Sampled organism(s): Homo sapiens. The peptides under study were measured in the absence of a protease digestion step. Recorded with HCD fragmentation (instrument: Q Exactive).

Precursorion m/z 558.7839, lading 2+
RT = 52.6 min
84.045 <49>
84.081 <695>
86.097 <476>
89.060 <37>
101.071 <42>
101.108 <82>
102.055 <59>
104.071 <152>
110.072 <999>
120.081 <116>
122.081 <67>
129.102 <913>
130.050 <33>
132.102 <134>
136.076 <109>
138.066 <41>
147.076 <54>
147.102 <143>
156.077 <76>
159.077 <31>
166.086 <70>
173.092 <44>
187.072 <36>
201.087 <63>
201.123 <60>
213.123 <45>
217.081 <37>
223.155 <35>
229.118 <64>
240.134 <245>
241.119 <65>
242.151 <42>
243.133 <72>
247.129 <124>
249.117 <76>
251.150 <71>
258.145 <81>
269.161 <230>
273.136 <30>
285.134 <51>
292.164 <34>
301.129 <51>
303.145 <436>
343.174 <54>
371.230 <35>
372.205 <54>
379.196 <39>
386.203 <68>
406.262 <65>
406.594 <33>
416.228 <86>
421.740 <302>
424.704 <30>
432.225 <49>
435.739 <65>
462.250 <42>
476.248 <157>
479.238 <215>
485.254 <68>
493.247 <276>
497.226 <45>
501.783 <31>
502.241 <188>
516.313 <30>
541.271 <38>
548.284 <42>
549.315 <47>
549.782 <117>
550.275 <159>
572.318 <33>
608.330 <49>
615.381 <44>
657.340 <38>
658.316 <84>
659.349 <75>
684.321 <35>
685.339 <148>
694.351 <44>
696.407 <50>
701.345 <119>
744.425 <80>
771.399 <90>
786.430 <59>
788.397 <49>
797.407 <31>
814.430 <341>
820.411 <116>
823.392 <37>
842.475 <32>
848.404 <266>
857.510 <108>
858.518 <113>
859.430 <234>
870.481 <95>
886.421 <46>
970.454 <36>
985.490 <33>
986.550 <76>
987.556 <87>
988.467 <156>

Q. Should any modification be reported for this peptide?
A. No modification to report.

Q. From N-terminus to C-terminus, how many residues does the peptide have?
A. It has 10 residues.

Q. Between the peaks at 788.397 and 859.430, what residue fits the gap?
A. Subtraction gives 71.033, which matches the residue mass of alanine (A) (71.037).

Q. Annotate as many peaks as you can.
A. y1 +F 166.086, y2 +H 303.145, y3 +I 416.228, y5 +GV 572.318, y6 +S 659.349, y7 +E 788.397, y8 +A 859.430, y9 +E 988.467, b2 +KE 258.145, b7 701.345, b8 +I 814.430, b9++ +H 476.248, y2-H2O 285.134, y9-H2O 970.454, b2-H2O 240.134, b2-NH3 241.119, b7-NH3 684.321, b8-NH3 797.407, a1 101.108, a8 786.430, precursor-H2O++ 549.782, precursor-NH3++ 550.275, Imm-E-H2O 84.045, Imm-K-NH3 84.081, Imm-L/I 86.097, Imm-E 102.055, Imm-H 110.072, Imm-F 120.081

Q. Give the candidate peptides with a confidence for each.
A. KEAESGVIHF
Chance of being right: 90%

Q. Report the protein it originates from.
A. Zinc finger BED domain-containing protein 4 (ZBED4, O75132), residues 721 to 730.

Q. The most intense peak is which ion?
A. m/z 110.072 = Imm-H; the immonium ion of histidine.

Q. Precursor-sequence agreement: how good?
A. Taking 558.7878 as the calculated m/z, the error equals -7.0 ppm.